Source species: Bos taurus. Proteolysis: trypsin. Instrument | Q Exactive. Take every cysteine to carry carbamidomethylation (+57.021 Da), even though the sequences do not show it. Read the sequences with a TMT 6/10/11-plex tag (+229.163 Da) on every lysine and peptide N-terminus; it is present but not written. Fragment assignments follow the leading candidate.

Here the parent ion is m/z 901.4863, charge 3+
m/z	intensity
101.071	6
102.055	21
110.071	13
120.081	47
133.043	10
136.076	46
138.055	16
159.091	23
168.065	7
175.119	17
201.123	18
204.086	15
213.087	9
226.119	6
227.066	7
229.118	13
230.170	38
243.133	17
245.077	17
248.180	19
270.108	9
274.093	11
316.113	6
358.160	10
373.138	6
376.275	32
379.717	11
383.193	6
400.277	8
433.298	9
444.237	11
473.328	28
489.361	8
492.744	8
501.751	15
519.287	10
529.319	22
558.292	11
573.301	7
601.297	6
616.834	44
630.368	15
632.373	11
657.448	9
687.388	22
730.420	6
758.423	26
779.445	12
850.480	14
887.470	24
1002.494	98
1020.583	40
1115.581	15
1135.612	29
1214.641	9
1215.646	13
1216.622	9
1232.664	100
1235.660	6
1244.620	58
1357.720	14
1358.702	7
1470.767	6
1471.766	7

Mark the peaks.
102.055 = imm(E), 120.081 = imm(F), 175.119 = y1, 201.123 = int. IS, 213.087 = int. PN(deam), 227.066 = int. ED-H2O, 229.118 = int. DL, 230.170 = intact tag, 243.133 = int. IE, 245.077 = int. ED, 270.108 = int. PN(deam)G, 316.113 = int. AED, 358.160 = int. EDL, 373.138 = int. GAED, 383.193 = int. LPN(deam)G, 400.277 = b2, 519.287 = y5, 529.319 = b3, 601.297 = int. PN(deam)GLAF, 616.834 = y12²⁺, 630.368 = b4, 632.373 = y6, 687.388 = b5, 758.423 = b6, 779.445 = y7, 850.480 = y8, 887.470 = b7, 1002.494 = b8, 1020.583 = y10, 1115.581 = b9, 1135.612 = y11, 1215.646 = y12-NH3, 1216.622 = a10, 1232.664 = y12, 1244.620 = b10

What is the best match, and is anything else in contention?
{"GIETGAEDLEILPN(deam)GLAFISSGLR": "99%"}